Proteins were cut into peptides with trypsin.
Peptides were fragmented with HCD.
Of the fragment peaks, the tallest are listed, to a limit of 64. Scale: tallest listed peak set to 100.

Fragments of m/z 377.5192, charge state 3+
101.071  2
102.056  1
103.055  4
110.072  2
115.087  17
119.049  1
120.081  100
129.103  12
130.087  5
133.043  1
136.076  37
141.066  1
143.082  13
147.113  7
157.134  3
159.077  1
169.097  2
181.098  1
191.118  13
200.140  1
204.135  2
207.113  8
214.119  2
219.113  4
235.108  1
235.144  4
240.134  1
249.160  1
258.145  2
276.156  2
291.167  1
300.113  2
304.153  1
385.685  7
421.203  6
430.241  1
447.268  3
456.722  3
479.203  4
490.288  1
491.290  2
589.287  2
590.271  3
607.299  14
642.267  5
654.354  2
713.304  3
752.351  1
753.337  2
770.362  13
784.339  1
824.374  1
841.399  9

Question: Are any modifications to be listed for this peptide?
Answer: Yes. What should be reported: carbamidomethylation on C6.

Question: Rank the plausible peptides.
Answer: FAAAYC[Carbamidomethyl]RSGK
Confidence: 99%

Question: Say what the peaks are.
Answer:
  115.087 int(AA-CO)
  120.081 imm(F)
  129.103 y1-H2O
  130.087 y1-NH3
  133.043 imm(C(cam))
  136.076 imm(Y)
  143.082 int(AA)
  147.113 y1
  191.118 a2
  204.135 y2
  207.113 int(AY-CO)
  214.119 int(AAA)
  219.113 b2
  235.108 int(AY)
  291.167 y3
  304.153 y5++
  385.685 y6++
  421.203 y7++
  430.241 y4-NH3
  447.268 y4
  456.722 y8++
  589.287 y5-H2O
  590.271 y5-NH3
  607.299 y5
  752.351 y6-H2O
  753.337 y6-NH3
  770.362 y6
  824.374 y7-NH3
  841.399 y7

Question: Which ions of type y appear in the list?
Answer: y1, y2, y3, y4, y5, y6, y7 and y8.